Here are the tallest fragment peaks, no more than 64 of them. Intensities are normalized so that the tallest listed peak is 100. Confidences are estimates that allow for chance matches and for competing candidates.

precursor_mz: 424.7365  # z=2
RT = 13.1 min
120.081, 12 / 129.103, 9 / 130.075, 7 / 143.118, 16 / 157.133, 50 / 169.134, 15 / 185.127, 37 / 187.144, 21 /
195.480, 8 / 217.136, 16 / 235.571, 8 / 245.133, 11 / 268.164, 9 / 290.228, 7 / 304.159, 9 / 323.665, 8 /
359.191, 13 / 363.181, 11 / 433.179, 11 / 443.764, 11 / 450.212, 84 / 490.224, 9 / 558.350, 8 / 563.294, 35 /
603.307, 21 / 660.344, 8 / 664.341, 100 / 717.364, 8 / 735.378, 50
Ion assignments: 363.18 is y3, 450.21 is y4, 563.29 is y5, 664.34 is y6, 735.38 is y7, 185.13 is b2, 323.67 is y6-H2O^2, 717.36 is y7-H2O, 359.19 is y7-H2O^2, 268.16 is b3-H2O, 157.13 is a2
What it could be: {"LATISGMR": "very high, 99%"}
Modifications: none; Chemical formula: C35H65N11O11S; Error: -0.1 ppm; From protein: Glutamine--tRNA ligase (CPZ25_004265, A0A4P9C544); Residues: 293-300; Protein's organism: Eubacterium maltosivorans; Observed mass: 847.458 Da; Order not shown by the fragments: G6-R8

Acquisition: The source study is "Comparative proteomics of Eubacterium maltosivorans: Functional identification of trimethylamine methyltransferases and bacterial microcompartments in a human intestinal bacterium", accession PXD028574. The origin of the sample is Eubacterium maltosivorans. The sample: material: cells; medium: basal medium with 2.5 g/L peptone and 2.5 g/L yeast extract; time: late exponential phase. Proteins were proteolysed with trypsin. Instrument and fragmentation method: Orbitrap Exploris 480, HCD.